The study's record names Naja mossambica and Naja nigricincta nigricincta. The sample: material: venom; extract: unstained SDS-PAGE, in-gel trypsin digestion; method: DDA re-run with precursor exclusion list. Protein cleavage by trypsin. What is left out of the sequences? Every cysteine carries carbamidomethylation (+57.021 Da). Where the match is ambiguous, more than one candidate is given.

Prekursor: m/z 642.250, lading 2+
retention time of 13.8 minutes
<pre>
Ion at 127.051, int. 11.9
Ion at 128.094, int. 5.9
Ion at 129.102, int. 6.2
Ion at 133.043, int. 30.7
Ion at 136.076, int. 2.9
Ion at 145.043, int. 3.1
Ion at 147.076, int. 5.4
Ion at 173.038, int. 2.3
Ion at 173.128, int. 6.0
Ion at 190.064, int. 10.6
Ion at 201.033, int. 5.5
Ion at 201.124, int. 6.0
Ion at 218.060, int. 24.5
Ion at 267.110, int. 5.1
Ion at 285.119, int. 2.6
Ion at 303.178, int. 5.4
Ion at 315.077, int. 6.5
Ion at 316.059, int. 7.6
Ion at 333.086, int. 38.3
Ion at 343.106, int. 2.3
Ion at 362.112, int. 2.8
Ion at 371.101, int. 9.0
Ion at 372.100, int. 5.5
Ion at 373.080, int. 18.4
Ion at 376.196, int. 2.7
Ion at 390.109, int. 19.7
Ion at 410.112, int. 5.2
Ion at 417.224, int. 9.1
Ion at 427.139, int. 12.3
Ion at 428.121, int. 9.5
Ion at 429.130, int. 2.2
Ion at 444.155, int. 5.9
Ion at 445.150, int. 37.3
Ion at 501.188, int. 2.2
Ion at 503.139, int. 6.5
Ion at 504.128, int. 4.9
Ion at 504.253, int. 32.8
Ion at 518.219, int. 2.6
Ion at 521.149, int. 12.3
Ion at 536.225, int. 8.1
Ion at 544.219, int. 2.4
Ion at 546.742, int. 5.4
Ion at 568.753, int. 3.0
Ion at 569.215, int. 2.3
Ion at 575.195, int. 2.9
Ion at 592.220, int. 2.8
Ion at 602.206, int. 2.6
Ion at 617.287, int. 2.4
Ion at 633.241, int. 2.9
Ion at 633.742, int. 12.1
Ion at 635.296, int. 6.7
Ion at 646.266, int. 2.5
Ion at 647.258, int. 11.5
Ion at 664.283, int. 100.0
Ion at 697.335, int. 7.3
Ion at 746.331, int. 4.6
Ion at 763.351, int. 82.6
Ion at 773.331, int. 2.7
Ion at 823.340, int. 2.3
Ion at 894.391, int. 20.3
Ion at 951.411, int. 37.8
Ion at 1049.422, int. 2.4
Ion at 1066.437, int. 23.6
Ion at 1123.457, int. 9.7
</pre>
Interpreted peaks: 147.08 = y1+, 303.18 = y2+, 417.22 = y3+, 504.25 = y4+, 664.28 = y5+, 763.35 = y6+, 894.39 = y7+, 951.41 = y8+, 1066.44 = y9+, 1123.46 = y10+, 218.06 = b2+, 333.09 = b3+, 390.11 = b4+, 521.15 = b5+, 569.22 = b10++, 647.26 = y5-NH3+, 746.33 = y6-NH3+, 1049.42 = y9-NH3+, 315.08 = b3-H2O+, 372.10 = b4-H2O+, 503.14 = b5-H2O+, 602.21 = b6-H2O+, 133.04 = a1+, 190.06 = a2+, 362.11 = a4+, 633.24 = prec-H2O++, 633.74 = prec-NH3++
Best match: CGDGMVCSNRQ
Estimated confidence: 99%
Could also be: none close
Mods: only the fixed ones
Theoretical neutral mass: 1282.4853 Da
Matched intensity: 70%
Bond coverage: 10 of 10
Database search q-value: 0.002
Precursor neutral mass: 1282.485 Da
Cleavage: one end was not made by the enzyme
Order not shown by the fragments: none